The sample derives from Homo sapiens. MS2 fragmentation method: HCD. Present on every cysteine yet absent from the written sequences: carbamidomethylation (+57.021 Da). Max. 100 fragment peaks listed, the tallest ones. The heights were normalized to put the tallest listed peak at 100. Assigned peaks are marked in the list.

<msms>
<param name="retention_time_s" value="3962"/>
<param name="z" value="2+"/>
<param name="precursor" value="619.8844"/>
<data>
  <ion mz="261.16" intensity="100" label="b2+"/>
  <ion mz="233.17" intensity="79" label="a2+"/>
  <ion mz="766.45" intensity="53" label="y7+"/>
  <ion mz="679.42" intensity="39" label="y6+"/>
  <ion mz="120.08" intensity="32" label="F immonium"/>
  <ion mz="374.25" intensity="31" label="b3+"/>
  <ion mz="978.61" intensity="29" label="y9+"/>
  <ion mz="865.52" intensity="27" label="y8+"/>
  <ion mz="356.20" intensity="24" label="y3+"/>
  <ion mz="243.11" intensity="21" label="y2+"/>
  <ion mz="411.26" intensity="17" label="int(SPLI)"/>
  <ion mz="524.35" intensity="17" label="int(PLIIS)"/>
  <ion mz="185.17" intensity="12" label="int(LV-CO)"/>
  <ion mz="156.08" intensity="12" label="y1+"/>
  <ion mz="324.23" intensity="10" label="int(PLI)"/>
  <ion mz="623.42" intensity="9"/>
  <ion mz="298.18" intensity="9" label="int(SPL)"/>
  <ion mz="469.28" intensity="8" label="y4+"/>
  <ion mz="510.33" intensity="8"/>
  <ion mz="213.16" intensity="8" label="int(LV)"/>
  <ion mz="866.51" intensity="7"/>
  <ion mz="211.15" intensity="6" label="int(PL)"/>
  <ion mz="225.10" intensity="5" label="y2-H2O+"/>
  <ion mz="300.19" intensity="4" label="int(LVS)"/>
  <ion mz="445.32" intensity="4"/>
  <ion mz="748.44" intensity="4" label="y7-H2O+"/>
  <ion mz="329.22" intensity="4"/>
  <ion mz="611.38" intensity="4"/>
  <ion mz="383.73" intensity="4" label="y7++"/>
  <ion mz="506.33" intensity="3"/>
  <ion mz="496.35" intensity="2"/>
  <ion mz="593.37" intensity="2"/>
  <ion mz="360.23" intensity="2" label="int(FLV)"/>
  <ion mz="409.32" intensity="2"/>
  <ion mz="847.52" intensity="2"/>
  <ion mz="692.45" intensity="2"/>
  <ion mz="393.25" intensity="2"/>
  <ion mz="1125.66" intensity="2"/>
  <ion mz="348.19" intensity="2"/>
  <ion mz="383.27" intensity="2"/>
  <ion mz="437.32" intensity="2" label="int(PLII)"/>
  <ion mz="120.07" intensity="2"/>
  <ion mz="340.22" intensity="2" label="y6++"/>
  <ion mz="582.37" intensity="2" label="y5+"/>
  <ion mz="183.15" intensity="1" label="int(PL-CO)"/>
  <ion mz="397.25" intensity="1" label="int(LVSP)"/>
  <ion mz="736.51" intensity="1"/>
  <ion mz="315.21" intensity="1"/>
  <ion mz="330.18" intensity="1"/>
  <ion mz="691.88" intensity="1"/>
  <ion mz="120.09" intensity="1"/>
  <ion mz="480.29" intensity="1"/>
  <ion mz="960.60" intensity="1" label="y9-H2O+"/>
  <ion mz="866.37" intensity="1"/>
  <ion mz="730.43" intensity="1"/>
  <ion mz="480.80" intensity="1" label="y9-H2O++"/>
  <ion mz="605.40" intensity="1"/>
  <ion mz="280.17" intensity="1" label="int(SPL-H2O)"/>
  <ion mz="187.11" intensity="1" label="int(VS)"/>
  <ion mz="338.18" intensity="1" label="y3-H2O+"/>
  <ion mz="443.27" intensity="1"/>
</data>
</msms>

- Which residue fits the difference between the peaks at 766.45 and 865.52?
  The gap comes to 99.07. The residue that fits is valine (V), residue mass 99.07.

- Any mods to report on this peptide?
  Nope.

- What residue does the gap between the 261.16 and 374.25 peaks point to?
  gap=113.09; residue=leucine or isoleucine (L/I); residue mass=113.08

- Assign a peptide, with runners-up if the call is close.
  LFLVSPLIISH, confident

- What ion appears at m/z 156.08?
  The peak at m/z 156.08 is y1+: the last residue (H), charge 1+.

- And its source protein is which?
  G protein-activated inward rectifier potassium channel 4 (KCNJ5, P48544), residues 268 to 278 (other genes whose proteins hold it: 1).

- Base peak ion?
  The signal at m/z 261.16 is annotated b2+: the first 2 residues (LF), charge 1+.

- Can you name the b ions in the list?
  b2 and b3.